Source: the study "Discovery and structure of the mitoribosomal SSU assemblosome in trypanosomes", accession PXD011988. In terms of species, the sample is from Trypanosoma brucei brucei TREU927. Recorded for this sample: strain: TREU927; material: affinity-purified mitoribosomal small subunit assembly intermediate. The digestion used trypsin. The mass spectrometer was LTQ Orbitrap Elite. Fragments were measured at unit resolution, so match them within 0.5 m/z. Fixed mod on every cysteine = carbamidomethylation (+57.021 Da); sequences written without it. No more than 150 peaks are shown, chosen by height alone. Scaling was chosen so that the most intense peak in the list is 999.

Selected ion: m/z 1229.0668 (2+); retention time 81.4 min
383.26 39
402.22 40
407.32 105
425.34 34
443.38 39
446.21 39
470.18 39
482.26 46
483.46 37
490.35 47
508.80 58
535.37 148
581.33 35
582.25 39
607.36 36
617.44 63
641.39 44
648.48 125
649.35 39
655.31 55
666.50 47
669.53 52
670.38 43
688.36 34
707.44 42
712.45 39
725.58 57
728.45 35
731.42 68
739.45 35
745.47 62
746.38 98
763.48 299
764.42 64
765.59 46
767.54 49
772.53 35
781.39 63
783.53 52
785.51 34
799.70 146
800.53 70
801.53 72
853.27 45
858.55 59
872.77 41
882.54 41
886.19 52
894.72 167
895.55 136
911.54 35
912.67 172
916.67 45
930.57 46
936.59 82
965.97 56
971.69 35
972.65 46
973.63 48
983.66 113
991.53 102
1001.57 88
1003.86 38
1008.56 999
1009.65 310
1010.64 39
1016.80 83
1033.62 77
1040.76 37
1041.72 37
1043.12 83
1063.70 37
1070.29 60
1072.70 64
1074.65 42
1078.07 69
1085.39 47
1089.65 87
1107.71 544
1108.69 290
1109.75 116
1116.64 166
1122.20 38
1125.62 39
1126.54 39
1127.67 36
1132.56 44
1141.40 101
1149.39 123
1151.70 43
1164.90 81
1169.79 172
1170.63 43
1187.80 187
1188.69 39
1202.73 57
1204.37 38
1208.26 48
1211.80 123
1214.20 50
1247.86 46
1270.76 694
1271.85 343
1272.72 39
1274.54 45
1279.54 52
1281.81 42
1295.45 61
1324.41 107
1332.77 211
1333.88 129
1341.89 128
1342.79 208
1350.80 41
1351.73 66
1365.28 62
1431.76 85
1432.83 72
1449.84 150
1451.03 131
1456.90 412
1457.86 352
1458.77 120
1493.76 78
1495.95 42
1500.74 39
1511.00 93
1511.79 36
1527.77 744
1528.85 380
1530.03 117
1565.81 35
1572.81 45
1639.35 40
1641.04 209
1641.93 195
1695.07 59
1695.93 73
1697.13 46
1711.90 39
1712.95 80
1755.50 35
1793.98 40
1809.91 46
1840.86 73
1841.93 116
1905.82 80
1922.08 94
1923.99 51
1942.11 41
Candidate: ESAETVEAIADAYVNMDLQTMR (0.99)
Precursor error: -0.4 ppm
Share of listed intensity explained: 62%
Bonds covered: 15 of 21
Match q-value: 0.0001
Taxon: Trypanosoma brucei
Order not shown by the fragments: S2-V6, T20-R22
Ion assignments: 407.32 y3, 490.35 a5, 535.37 y4, 617.44 b6, 648.48 y5, 649.35 y5 iso1, 728.45 b7-H2O, 745.47 y6-H2O, 746.38 b7, 763.48 y6, 764.42 y6 iso1, 799.70 b8-H2O, 800.53 b8-H2O iso1, 894.72 y7, 912.67 b9-H2O, 930.57 b9, 973.63 a10, 983.66 b10-H2O, 991.53 y8-NH3, 1001.57 b10, 1008.56 y8, 1009.65 y8 iso1, 1089.65 y9-H2O, 1107.71 y9, 1108.69 y9 iso1, 1116.64 b11, 1164.90 y21(2+), 1169.79 b12-H2O, 1170.63 b12-H2O iso1, 1187.80 b12, 1188.69 b12 iso1, 1270.76 y10, 1271.85 y10 iso1, 1332.77 b13-H2O, 1333.88 b13-H2O iso1, 1341.89 y11, 1350.80 b13, 1431.76 b14-H2O, 1432.83 b14-H2O iso1, 1449.84 b14, 1451.03 b14 iso1, 1456.90 y12, 1457.86 y12 iso1, 1527.77 y13, 1528.85 y13 iso1, 1641.04 y14, 1641.93 y14 iso1, 1711.90 y15, 1809.91 b17, 1922.08 y17-H2O